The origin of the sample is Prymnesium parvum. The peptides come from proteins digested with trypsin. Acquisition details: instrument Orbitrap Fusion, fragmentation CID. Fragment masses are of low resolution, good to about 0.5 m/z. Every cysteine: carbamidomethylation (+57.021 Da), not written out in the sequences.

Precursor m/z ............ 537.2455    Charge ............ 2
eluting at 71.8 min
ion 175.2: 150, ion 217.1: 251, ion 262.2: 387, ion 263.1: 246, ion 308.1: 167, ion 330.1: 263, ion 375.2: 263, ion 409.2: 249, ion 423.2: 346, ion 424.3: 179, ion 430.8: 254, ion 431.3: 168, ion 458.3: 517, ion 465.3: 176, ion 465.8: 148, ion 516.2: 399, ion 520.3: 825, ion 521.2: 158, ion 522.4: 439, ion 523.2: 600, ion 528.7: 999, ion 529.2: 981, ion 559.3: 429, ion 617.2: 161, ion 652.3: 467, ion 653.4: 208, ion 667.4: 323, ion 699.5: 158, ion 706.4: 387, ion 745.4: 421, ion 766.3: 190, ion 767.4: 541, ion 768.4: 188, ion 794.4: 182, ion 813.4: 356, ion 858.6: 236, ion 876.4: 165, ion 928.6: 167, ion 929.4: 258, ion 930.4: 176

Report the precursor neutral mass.
The expression (m/z − 1.00728) × 2 evaluates to 1072.476 Da.

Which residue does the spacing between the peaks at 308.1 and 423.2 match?
The spacing comes out at 115.1. That corresponds to aspartate (D), residue mass 115.0.

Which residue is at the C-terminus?
R, arginine.

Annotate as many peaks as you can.
175.2	y1+
262.2	y2+
375.2	y3+
522.4	y4+
766.3	y6+
929.4	y7+
465.3	y7++
308.1	b3+
423.2	b4+
794.4	b7-H2O+
528.7	parent-H2O++
529.2	parent-NH3++
930.4	y7+ isotope

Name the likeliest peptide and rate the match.
SGYDEFLSR (prob. 99%)

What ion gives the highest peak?
Identity of m/z 528.7: parent-H2O++ - the whole peptide after loss of water.

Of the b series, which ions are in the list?
b3 and b4.